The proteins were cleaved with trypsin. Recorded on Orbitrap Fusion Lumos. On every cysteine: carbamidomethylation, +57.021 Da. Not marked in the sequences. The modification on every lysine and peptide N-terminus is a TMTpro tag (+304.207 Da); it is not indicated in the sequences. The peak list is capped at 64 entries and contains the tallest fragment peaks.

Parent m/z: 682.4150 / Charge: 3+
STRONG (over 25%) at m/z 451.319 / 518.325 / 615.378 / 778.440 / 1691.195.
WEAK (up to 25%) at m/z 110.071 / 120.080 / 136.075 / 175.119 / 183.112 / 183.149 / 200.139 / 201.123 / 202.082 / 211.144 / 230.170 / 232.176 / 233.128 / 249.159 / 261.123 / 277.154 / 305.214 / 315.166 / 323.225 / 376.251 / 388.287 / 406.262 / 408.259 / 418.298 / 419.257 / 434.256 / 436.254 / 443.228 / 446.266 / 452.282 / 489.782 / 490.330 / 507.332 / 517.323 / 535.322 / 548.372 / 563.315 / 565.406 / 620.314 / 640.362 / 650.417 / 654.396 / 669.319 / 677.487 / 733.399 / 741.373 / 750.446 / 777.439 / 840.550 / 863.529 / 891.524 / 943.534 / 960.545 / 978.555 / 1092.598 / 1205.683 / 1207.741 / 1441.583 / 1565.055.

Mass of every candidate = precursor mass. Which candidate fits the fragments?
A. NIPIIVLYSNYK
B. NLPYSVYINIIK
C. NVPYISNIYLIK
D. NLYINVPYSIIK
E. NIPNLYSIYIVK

Candidate C. Matched b and y ion counts: 2 for A, 4 for B, 11 for C, 3 for D and 2 for E.

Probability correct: 99%
Peak identities: 778.440 b4; 518.325 b2; 451.319 y1; 615.378 b3; 840.550 y4; 677.487 y3; 1092.598 b7; 419.257 b1; 960.545 b6-H2O; 305.214 intact tag; 136.075 immonium Y; 891.524 b5; 490.330 a2; 750.446 a4; 1205.683 b8; 249.159 int. YI-CO; 202.082 int. SN; 978.555 b6; 261.123 int. PY; 233.128 int. PY-CO; 277.154 int. YI; 315.166 int. ISN; 201.123 int. IS; 183.112 int. IS-H2O; 863.529 a5